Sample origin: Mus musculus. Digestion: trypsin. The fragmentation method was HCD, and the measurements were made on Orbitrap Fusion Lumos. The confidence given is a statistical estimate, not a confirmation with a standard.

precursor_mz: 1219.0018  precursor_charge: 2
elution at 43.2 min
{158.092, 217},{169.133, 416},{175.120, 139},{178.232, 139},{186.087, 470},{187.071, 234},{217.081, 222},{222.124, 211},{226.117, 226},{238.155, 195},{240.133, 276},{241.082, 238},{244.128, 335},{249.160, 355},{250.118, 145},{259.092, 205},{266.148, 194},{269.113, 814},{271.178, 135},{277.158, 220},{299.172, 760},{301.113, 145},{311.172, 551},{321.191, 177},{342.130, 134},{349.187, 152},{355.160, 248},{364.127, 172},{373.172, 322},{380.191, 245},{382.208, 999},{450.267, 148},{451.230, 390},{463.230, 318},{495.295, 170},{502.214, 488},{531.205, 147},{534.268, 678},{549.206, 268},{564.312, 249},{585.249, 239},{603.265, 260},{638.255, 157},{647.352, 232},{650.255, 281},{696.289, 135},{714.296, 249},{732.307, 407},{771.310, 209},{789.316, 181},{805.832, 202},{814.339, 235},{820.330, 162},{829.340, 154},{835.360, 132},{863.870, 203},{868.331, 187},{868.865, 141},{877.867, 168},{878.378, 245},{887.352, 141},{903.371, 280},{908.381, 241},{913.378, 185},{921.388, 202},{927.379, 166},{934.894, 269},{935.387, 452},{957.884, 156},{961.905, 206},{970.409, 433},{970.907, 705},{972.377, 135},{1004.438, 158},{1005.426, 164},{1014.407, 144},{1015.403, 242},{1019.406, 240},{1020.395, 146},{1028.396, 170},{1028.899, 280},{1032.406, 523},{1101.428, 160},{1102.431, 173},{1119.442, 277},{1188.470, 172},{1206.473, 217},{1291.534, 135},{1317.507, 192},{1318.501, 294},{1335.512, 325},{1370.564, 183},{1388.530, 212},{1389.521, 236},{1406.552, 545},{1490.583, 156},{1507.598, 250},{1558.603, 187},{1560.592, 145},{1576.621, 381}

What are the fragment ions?
269.113 = y2 +YS; 244.128 = b2 +DK; 373.172 = b3 +E; 502.214 = b4 +E; 603.265 = b5 +T; 732.307 = b6 +E; 789.316 = b7 +G; 903.371 = b8 +N; 1032.406 = b9 +E; 1119.442 = b10 +S; 1206.473 = b11 +S; 1335.512 = b12 +E; 1406.552 = b13 +A; 1507.598 = b14 +T; 1028.396 = b19^2; 913.378 = y8-NH3; 226.117 = b2-H2O; 355.160 = b3-H2O; 585.249 = b5-H2O; 714.296 = b6-H2O; 771.310 = b7-H2O; 1014.407 = b9-H2O; 1101.428 = b10-H2O; 1102.431 = b10-NH3; 1188.470 = b11-H2O; 1317.507 = b12-H2O; 1318.501 = b12-NH3; 1388.530 = b13-H2O; 1389.521 = b13-NH3; 1490.583 = b14-NH3; 1576.621 = b15-H3PO4; 1019.406 = b19-H2O^2; 299.172 = internal NAI; 301.113 = internal EGN; 311.172 = internal PVN; 364.127 = internal S[Phospho]PV; 382.208 = internal PVNA; 495.295 = internal PVNAI; 1028.899 = b19^2 isotope

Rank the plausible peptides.
DKEETEGNESSEATS[Phospho]PVNAIYS (confidence 0.98)

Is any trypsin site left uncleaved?
1, located after K2.